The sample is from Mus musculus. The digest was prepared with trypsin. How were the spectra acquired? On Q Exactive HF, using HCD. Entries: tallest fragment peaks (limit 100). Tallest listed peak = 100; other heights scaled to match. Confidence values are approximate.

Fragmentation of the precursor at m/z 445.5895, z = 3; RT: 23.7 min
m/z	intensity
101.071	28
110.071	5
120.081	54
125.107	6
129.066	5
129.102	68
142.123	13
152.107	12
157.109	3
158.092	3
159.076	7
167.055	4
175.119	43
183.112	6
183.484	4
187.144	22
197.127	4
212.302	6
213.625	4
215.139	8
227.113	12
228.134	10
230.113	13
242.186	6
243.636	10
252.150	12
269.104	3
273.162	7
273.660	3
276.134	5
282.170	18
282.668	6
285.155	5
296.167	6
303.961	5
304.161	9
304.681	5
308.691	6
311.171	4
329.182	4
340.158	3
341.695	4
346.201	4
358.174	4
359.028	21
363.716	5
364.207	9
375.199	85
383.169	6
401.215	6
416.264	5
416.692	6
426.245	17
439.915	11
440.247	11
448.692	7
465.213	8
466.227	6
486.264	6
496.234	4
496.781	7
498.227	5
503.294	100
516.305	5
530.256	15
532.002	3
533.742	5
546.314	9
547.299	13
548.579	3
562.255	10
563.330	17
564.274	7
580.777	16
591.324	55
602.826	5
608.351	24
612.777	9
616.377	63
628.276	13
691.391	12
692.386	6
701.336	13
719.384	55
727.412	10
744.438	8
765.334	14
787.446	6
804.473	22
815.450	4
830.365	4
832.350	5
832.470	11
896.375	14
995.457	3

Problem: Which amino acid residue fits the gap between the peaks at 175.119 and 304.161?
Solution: Subtraction gives 129.042, which matches the residue mass of glutamate (E) (129.043).

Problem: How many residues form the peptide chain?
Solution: 11 amino acid residues.

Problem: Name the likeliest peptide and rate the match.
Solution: SRVTFQLKAER
Confidence: 0.99

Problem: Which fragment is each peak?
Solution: Imm-Q at 101.071; Imm-F at 120.081; y1-H2O+ at 157.109; y1-NH3+ at 158.092; y1+ at 175.119; b4-H2O++ at 213.625; b2-NH3+ at 227.113; LK internal at 242.186; y4-NH3++ at 243.636; y4++ at 252.150; FQ internal at 276.134; b5++ at 296.167; y2+ at 304.161; y5++ at 308.691; KAE-H2O internal at 311.171; KAE internal at 329.182; y3-NH3+ at 358.174; y6-H2O++ at 363.716; y6-NH3++ at 364.207; y3+ at 375.199; b4-H2O+ at 426.245; p-NH3+++ at 439.915; p-NH3+++ isotope at 440.247; y4-NH3+ at 486.264; y8++ at 496.781; y4+ at 503.294; b9++ at 516.305; y9++ at 546.314; a5+ at 563.330; b5+ at 591.324; y5+ at 616.377; a6+ at 691.391; b6+ at 719.384; y6-NH3+ at 727.412; y6+ at 744.438; a7+ at 804.473; b7+ at 832.470
Probably mixed in: LTGAVMHYGNM[Oxidation]K [z=3] - b2+ at 215.139; y4+ at 465.213; y5+ at 628.276; y6+ at 765.334; y7+ at 896.375